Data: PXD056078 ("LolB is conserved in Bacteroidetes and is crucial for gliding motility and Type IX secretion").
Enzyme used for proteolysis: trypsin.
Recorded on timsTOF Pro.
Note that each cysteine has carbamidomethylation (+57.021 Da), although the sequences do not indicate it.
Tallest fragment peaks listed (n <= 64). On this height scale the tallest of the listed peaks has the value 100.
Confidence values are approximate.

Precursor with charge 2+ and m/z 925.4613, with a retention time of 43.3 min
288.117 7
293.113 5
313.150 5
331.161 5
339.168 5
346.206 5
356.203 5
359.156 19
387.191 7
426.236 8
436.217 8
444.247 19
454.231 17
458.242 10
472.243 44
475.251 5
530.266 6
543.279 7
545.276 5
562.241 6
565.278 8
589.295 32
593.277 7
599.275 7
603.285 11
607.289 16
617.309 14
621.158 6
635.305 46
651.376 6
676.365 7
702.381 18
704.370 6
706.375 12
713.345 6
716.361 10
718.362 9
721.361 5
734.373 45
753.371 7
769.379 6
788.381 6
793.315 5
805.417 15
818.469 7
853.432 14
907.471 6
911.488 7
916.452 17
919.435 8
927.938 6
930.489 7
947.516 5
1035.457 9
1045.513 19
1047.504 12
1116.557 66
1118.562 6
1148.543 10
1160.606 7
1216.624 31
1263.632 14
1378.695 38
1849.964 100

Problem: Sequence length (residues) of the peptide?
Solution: The peptide has 17 residues.

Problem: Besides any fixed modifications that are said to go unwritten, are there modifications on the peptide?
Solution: No, none to report.

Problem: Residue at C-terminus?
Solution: Lysine, symbol K.

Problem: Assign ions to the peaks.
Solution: 1116.557: y10, 635.305: b6, 734.373: b7, 472.243: b5, 1378.695: y12, 589.295: y5, 1045.513: y9, 444.247: a5, 359.156: b4, 702.381: y6, 454.231: b5-H2O, 916.452: parent-H2O++, 805.417: b8, 706.375: a7, 716.361: b7-H2O, 1148.543: b11, 1035.457: b10, 930.489: y8, 288.117: b3, 475.251: y4, 331.161: a4, 346.206: y3

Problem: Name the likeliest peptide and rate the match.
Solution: ESAAIYVADDLINEQAK
Conf.: secure
Not ruled out: none